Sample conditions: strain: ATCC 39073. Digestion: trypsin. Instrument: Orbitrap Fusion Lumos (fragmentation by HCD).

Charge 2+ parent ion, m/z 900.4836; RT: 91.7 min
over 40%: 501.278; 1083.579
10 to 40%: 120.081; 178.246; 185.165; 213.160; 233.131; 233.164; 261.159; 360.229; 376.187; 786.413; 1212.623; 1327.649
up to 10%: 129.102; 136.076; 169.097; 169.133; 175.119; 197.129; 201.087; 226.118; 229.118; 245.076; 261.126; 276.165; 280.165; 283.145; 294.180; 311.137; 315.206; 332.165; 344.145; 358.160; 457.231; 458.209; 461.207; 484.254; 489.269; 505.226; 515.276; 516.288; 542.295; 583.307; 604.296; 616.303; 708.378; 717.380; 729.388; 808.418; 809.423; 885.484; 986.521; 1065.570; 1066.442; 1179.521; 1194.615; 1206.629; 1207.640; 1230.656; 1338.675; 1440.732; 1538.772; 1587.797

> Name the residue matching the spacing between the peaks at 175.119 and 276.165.
Gap of 101.046 observed, consistent with residue mass 101.048 for threonine (T).

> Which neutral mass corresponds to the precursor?
From (m/z − 1.00728) × 2 we get 1798.953 Da.

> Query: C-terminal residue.
R = arginine.

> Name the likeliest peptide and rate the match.
1. VLFLDEPTVGLDPQTR [99%]

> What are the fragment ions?
120.081: immonium F; 175.119: y(1); 185.165: a(2); 213.160: b(2); 226.118: int(PQ); 229.118: int(LD); 233.164: int(LF-CO); 245.076: int(DE); 261.159: int(LF); 276.165: y(2); 358.160: int(LDE); 360.229: b(3); 376.187: int(FLD); 484.254: y(4)-NH3; 489.269: int(LFLD); 501.278: y(4); 505.226: int(FLDE); 542.295: y(10)²⁺; 583.307: int(PTVGLD); 616.303: y(5); 717.380: b(6); 729.388: y(6); 786.413: y(7); 885.484: y(8); 986.521: y(9); 1065.570: y(10)-H2O; 1083.579: y(10); 1194.615: y(11)-H2O; 1212.623: y(11); 1327.649: y(12); 1440.732: y(13); 1587.797: y(14)

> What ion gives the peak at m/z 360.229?
m/z 360.229 is labelled b(3), which refers to the first 3 residues (VLF), charge 1+.